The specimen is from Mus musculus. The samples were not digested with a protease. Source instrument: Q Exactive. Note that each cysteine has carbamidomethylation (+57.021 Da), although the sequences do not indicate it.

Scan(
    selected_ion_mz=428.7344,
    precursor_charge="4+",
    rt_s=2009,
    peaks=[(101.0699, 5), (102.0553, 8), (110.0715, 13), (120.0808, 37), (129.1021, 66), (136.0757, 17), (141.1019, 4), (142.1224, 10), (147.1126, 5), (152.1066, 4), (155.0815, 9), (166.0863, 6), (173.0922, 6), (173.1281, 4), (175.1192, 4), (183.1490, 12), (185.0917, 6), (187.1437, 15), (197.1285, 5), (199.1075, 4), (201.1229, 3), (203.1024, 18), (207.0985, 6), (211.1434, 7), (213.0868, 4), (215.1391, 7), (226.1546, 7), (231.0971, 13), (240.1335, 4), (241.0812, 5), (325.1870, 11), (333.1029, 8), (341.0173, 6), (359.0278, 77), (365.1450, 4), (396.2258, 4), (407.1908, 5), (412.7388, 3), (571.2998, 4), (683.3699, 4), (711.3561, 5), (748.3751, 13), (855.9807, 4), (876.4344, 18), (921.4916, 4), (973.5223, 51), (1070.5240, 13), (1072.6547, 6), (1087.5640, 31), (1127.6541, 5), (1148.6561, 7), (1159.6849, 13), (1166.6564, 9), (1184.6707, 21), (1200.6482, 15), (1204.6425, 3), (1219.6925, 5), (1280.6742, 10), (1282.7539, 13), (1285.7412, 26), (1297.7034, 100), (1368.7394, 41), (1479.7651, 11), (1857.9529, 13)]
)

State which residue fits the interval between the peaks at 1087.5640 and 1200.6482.
Spacing 113.0842 -> leucine or isoleucine (L/I), residue mass 113.0841.

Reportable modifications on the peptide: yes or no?
None to report.

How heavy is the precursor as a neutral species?
Mass (neutral) 1710.908 Da, computed as (m/z − 1.00728) × 4.

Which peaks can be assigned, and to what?
102.0553: imm E, 187.1437: a2, 197.1285: b2-H2O, 215.1391: b2, 325.1870: int PLN, 396.2258: int APLN, 407.1908: y3, 748.3751: y6, 973.5223: y8, 1087.5640: y9, 1200.6482: y10, 1280.6742: y11-NH3, 1297.7034: y11, 1368.7394: y12, 1479.7651: y13-H2O

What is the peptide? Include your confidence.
{"LTEAPLNPKANREKM": "99%"}

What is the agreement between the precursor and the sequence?
Computed m/z 428.7344, giving -0.1 ppm error.